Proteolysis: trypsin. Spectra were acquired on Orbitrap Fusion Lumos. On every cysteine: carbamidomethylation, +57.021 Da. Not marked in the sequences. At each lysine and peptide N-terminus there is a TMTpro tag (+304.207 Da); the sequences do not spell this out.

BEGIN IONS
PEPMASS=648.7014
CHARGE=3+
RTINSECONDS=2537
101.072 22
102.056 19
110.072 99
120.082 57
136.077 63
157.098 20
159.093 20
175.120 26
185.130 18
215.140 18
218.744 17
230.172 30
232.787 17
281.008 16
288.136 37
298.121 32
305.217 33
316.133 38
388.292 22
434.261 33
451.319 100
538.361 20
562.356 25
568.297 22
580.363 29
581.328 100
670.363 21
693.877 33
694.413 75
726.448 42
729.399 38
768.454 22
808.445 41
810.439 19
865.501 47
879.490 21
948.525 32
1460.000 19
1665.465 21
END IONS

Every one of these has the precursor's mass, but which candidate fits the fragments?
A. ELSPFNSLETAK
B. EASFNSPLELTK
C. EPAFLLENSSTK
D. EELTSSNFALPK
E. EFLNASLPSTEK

EFLNASLPSTEK, labeled E.

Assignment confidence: highly likely
Interpreted peaks:
451.319  y1 +K
580.363  y2 +E
768.454  y4 +ST
865.501  y5 +P
434.261  b1 +E
581.328  b2 +F
694.413  b3 +L
808.445  b4 +N
879.490  b5 +A
562.356  y2-H2O
948.525  b6-H2O
102.056  immonium E
120.082  immonium F
305.217  tag ion